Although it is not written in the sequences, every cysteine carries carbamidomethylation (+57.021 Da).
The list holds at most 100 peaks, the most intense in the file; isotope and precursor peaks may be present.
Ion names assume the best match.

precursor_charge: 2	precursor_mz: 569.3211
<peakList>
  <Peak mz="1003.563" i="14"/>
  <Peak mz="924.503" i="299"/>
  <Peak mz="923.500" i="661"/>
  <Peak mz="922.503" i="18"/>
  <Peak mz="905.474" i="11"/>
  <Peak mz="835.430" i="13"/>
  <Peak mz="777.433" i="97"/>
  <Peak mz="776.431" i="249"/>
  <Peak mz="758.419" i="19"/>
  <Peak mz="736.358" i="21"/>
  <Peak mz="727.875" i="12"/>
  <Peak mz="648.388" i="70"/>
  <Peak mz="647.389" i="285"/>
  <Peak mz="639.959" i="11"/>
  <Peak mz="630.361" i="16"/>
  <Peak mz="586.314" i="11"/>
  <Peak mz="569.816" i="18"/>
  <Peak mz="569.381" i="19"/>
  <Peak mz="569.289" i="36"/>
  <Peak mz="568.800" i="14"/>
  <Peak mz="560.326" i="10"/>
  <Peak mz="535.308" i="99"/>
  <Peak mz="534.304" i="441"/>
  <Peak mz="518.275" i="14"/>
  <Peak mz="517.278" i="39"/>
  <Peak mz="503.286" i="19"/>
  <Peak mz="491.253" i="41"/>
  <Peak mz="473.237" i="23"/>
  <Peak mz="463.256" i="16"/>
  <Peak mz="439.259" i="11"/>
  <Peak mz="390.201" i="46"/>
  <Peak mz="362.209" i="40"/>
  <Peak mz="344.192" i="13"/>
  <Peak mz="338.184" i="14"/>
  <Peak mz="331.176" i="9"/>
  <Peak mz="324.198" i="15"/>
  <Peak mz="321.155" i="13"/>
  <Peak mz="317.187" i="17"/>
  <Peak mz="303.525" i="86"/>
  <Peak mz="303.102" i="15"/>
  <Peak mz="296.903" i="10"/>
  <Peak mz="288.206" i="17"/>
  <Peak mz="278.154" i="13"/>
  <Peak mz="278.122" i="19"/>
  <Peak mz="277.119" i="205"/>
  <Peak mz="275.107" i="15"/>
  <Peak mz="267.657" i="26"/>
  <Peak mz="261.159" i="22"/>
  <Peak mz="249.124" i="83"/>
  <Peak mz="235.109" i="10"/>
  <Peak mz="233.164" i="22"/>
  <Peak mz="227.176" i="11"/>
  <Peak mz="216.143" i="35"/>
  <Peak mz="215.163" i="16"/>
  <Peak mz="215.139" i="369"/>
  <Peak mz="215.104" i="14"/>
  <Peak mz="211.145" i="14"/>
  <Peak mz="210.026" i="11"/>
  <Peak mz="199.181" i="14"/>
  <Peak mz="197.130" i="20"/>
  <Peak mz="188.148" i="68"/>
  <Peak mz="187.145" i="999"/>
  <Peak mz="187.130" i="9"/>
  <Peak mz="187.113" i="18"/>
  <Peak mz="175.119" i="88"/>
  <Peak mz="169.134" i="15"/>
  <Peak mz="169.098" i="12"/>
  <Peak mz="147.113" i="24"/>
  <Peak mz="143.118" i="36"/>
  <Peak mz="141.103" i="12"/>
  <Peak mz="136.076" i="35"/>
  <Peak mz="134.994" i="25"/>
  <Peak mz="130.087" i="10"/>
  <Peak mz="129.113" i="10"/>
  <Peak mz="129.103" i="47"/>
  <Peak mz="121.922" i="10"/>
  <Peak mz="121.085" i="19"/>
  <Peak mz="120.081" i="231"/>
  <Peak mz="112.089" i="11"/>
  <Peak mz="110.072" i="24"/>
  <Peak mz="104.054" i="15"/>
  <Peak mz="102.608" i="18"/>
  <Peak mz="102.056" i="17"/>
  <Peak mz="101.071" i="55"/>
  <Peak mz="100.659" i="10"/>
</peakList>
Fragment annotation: none
Candidates: no reliable match
Measured neutral mass: 1136.628 Da

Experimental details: Taxon: Cohnella sp. Conditions of this sample: strain: 56 VKM B-36720; genome: JAZDQE000000000; material: culture supernatant (secretome); extract: in-gel tryptic digest. Protease: trypsin. Fragmentation: HCD; instrument: Q Exactive HF.